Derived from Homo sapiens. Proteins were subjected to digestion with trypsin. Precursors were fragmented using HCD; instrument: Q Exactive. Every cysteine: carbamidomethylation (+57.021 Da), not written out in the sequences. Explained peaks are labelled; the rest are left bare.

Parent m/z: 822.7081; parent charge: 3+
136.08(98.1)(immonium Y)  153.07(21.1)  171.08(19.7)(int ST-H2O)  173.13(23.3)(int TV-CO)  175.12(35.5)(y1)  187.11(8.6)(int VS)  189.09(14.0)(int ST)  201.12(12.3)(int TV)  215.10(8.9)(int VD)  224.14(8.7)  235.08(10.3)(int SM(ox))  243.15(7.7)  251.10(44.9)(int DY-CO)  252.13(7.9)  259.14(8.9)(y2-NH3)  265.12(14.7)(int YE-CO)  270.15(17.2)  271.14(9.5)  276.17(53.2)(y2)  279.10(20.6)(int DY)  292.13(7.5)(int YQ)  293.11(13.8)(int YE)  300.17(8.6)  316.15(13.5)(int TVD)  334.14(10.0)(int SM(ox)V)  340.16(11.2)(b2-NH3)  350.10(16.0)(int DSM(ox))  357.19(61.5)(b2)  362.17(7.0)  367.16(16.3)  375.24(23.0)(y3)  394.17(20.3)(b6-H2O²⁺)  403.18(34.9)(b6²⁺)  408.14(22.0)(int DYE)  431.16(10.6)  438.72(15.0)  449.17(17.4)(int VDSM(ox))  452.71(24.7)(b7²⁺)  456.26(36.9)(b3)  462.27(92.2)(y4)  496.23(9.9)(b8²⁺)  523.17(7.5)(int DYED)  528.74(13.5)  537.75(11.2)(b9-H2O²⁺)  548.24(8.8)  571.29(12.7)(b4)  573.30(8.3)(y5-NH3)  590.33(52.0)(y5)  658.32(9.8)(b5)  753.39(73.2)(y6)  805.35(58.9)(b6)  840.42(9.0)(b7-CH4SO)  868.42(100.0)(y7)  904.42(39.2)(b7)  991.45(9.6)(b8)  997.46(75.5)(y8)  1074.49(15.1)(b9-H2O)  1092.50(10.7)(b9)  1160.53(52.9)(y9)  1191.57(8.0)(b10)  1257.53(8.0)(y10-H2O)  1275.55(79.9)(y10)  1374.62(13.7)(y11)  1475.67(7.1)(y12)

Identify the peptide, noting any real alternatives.
NK(gg)VDSM(ox)VSTVDYEDYQSVTR, probability 0.99

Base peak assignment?
What appears at m/z 868.42 is y7, namely the last 7 residues (DYQSVTR), charge 1+.

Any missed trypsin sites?
Count: 0.

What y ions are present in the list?
y1, y2, y3, y4, y5, y6, y7, y8, y9, y10, y11 and y12.

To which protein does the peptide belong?
Serine/threonine-protein kinase ATR (ATR, Q13535), residues 1612 to 1631.